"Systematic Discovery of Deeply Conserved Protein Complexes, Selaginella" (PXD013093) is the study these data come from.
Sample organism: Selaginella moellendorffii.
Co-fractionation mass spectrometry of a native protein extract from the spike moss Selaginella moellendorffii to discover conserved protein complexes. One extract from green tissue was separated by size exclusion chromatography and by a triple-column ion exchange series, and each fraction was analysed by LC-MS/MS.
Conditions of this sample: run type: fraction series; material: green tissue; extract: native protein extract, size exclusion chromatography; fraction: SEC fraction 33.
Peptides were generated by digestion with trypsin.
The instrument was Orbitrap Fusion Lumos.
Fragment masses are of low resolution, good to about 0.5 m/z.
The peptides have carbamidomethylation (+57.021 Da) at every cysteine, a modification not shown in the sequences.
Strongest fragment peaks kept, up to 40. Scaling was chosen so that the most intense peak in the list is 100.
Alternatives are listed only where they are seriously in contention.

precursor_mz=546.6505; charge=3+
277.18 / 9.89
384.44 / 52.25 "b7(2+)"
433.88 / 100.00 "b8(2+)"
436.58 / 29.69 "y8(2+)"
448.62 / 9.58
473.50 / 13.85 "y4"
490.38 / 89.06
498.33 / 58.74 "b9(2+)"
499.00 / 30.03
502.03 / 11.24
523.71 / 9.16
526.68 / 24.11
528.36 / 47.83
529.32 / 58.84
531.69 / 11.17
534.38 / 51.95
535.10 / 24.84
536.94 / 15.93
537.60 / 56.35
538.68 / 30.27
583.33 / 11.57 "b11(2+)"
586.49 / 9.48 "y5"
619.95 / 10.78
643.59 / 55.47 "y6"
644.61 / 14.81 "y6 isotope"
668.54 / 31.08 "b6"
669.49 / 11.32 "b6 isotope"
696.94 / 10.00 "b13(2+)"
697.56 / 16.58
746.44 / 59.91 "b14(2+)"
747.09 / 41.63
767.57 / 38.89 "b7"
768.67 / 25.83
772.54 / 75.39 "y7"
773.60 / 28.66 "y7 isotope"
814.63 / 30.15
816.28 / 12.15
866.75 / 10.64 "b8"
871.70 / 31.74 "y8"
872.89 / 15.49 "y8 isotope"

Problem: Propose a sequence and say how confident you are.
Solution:
* HVVFGQVVEGLNIVK 0.99

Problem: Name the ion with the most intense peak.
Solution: That peak, m/z 433.88, is b8(2+): the first 8 residues (HVVFGQVV), charge 2+.

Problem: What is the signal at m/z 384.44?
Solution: mz=384.44; ion=b7(2+); description=the first 7 residues (HVVFGQV), charge 2+